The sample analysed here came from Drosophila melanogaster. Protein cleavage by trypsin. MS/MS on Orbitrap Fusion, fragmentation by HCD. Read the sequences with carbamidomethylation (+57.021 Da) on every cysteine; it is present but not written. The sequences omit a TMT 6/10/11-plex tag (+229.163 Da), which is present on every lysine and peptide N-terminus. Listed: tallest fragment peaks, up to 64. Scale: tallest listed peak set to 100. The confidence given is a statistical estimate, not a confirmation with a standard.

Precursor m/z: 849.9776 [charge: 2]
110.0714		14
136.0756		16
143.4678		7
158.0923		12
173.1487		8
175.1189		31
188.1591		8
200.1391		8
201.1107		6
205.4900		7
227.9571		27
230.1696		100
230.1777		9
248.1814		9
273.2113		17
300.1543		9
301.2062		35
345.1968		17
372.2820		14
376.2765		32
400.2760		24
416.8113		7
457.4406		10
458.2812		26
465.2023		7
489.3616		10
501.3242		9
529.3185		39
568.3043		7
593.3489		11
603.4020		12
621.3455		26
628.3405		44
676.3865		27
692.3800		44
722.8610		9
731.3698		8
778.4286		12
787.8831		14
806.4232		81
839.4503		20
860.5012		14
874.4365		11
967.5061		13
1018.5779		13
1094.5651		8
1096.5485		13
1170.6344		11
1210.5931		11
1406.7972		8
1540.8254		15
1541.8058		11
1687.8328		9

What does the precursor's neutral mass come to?
With 1.00728 as the proton mass, (m/z − 1.00728) × 2 = 1697.941 Da.

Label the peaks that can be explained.
y1 +K = 376.28 | y2 +L = 489.36 | y3 +N = 603.40 | y5 +QE = 860.50 | y7 +FY = 1170.63 | b1 +A = 301.21 | b2 +V = 400.28 | b3 +E = 529.32 | b4 +F = 676.39 | b5 +Y = 839.45 | b6 +Q = 967.51 | b7 +E = 1096.55 | b8 +N = 1210.59 | a1 = 273.21 | a2 = 372.28 | a3 = 501.32 | Y immonium = 136.08 | tag ion = 230.17

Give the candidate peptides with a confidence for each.
- AVEFYQENLK (prob. 99%)

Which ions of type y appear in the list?
y1, y2, y3, y5 and y7.

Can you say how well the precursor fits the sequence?
Calculation gives m/z 849.9770, hence an error of +0.7 ppm.

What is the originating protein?
Partner of Inscuteable (pins, Q9NH88), residues 197 to 206.

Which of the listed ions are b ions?
b1, b2, b3, b4, b5, b6, b7 and b8.